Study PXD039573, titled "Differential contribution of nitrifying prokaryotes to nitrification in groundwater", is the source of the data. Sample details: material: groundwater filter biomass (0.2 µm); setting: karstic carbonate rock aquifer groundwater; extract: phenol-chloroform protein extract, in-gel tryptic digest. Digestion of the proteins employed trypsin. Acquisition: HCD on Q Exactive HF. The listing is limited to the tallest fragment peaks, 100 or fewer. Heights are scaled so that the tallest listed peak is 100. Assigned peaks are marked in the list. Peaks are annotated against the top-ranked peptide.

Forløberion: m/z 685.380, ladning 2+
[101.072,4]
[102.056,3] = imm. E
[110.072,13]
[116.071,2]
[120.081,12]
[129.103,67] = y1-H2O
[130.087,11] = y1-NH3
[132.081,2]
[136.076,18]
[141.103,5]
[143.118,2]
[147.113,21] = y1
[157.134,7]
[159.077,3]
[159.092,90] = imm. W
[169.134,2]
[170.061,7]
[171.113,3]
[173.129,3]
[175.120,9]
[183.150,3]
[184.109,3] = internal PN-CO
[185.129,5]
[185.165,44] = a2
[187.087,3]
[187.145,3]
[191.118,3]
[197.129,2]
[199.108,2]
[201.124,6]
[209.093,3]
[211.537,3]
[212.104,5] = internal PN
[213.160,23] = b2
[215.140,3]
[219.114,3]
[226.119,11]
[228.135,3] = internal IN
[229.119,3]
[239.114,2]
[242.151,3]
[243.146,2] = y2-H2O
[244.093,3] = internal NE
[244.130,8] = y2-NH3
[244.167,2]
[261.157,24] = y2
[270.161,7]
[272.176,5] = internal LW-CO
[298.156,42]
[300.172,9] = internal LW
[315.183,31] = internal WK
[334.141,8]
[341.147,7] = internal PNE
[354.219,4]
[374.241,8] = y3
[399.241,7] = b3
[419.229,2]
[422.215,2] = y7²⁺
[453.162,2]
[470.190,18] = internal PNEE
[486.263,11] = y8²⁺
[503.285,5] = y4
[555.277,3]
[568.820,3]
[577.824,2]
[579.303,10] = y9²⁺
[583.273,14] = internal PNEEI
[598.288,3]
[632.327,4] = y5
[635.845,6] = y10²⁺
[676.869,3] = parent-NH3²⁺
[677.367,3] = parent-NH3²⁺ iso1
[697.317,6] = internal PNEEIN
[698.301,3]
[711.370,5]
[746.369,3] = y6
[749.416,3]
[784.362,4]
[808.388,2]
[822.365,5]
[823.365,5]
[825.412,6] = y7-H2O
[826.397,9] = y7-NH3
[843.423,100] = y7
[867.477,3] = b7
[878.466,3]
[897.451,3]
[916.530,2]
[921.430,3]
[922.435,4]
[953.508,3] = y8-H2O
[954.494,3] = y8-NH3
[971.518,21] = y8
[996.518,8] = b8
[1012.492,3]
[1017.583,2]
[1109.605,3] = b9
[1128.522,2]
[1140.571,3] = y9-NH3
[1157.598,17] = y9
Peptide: VLWKPNEEINK
ID confidence: 99%
Modified residues: none
Calculated monoisotopic mass: 1368.7402 Da
Intensity explained: 70%
Bonds covered: 10 of 10
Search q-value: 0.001
Measured neutral mass: 1368.745 Da